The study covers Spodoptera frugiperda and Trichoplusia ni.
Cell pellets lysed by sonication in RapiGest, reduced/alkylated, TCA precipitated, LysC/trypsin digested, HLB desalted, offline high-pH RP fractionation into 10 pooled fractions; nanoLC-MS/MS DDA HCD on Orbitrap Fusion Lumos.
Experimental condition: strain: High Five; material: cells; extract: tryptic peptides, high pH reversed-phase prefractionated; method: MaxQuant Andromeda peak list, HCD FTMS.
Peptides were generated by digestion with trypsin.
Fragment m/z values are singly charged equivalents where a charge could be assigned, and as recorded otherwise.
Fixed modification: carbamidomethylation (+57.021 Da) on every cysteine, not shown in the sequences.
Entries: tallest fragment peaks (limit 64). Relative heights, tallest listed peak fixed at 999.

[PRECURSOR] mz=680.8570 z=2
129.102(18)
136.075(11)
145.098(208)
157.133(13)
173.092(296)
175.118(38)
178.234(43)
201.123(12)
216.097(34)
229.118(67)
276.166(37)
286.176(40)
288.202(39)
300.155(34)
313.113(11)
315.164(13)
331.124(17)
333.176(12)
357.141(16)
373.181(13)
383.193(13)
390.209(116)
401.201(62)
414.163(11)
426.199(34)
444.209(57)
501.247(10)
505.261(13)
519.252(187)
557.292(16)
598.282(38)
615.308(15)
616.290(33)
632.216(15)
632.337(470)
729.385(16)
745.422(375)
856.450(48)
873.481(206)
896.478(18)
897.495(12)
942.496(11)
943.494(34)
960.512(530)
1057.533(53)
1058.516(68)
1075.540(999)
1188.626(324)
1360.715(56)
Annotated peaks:
a2 145.098
b2 173.092
y1 175.118
internal ID-CO 201.123
internal SQ 216.097
internal ID 229.118
y2 276.166
b3 286.176
internal AID 300.155
internal DSQ-H2O 313.113
internal DSQ 331.124
y3-NH3 373.181
b4-H2O 383.193
y3 390.209
b4 401.201
internal IDSQ 444.209
y4-H2O 501.247
y4 519.252
b6-H2O 598.282
y5-NH3 615.308
b6 616.290
y5 632.337
b7 729.385
y6 745.422
y7-NH3 856.450
y7 873.481
y8-H2O 942.496
y8-NH3 943.494
y8 960.512
y9-H2O 1057.533
y9-NH3 1058.516
y9 1075.540
y10 1188.626
prec 1360.715
First choice: TAIDSQILENTR (prob. 99%)
PTMs: none | Molecular formula: C56H97N17O22 | Mass error: +0.0 ppm | Cleavages seen: 10 of 11 | Species: Trichoplusia ni | Observed mass: 1359.699 Da | Residues the ladder does not order: T1-A2